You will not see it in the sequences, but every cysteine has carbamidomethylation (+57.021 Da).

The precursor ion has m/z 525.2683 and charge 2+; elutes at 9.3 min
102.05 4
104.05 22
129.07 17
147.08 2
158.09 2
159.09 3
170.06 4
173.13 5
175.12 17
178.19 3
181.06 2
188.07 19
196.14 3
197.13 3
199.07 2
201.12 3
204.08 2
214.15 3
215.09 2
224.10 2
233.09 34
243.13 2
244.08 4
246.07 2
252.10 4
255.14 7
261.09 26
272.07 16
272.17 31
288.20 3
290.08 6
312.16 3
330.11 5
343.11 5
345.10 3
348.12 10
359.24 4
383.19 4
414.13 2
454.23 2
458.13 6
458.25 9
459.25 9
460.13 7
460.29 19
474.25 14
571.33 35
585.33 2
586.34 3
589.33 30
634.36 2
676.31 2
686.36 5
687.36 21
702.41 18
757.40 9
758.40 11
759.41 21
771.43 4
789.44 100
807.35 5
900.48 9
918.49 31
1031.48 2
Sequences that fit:
#1 MESLETALR (confidence 0.99)
Mass error: -0.2 ppm | Bonds covered: 8 of 8 | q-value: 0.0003 | Neutral mass: 1048.522 Da | Stretches of unproven order: none
Fragment annotation: y_7 789.44, a_2 233.09, y_8 918.49, y_5 589.33, b_2 261.09, imm M 104.05, y_4 460.29, y_6 702.41, y_1 175.12, b_3 348.12, y_8-H2O 900.48, internal SL-CO 173.13, b_3-H2O 330.11, y_3 359.24, y_7-H2O 771.43, imm E 102.05, internal SL 201.12, y_2 288.20, y_1-NH3 158.09, internal LE 243.13

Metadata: The sample was digested using trypsin. Note that the instrument was Orbitrap Fusion Lumos.